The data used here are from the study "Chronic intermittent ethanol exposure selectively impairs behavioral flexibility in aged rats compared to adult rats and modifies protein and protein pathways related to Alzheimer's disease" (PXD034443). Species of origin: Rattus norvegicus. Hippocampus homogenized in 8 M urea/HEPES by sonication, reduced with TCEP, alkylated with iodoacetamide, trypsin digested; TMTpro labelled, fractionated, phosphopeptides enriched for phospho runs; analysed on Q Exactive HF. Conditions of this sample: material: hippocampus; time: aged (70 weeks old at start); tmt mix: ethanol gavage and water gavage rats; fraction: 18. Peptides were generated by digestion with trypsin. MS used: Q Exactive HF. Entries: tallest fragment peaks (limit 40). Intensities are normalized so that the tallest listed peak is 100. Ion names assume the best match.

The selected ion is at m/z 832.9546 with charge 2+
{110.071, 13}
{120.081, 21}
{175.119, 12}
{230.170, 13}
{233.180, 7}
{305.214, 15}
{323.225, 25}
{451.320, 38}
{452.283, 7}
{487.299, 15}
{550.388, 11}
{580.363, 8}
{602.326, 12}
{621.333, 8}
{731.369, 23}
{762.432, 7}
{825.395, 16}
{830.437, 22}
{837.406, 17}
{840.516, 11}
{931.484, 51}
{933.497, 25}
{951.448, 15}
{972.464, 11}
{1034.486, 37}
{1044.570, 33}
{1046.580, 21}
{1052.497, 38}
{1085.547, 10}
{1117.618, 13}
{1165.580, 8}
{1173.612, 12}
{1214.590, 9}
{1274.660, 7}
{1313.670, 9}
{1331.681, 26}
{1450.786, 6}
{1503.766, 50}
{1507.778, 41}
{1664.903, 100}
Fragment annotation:
451.320: y1
580.363: y2
840.516: y4
452.283: b1
825.395: b4
972.464: b5
1085.547: b6
1214.590: b7
1664.903: parent
120.081: imm. F
305.214: intact tag
Putative IDs:
1. [+304.2071]-FEEDFIEK[+304.2071]: 99%
Precursor error: -0.5 ppm
Bond coverage: 5 of 7
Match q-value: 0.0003
Organism: Rattus norvegicus
Order not shown by the fragments: E2-D4